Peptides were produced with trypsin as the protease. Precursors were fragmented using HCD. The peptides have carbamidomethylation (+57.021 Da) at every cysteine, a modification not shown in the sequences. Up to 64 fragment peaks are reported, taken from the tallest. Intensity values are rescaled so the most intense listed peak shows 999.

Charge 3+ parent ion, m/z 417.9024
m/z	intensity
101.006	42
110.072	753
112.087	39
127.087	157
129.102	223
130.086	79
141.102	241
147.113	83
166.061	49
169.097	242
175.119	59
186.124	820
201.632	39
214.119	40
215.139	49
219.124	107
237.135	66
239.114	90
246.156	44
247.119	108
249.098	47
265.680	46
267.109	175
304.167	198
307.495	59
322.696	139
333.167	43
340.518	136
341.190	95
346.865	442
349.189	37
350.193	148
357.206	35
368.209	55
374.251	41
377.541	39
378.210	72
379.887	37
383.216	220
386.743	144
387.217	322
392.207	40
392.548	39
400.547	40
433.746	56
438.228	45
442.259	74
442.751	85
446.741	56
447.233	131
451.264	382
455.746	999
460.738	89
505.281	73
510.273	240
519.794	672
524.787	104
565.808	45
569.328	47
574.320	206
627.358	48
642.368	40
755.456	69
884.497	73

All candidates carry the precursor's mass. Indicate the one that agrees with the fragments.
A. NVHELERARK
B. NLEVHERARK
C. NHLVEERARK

The answer is A.

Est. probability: 99%
Peak annotations: 147.113 = y1, 374.251 = y3, 265.680 = y4++, 386.743 = y6++, 451.264 = y7++, 519.794 = y8++, 346.865 = y8+++, 569.328 = y9++, 379.887 = y9+++, 214.119 = b2, 129.102 = y1-H2O, 130.086 = y1-NH3, 642.368 = y5-NH3, 755.456 = y6-NH3, 884.497 = y7-NH3, 442.259 = y7-H2O++, 442.751 = y7-NH3++, 333.167 = b3-H2O, 186.124 = a2, 110.072 = immonium H, 112.087 = immonium R-NH3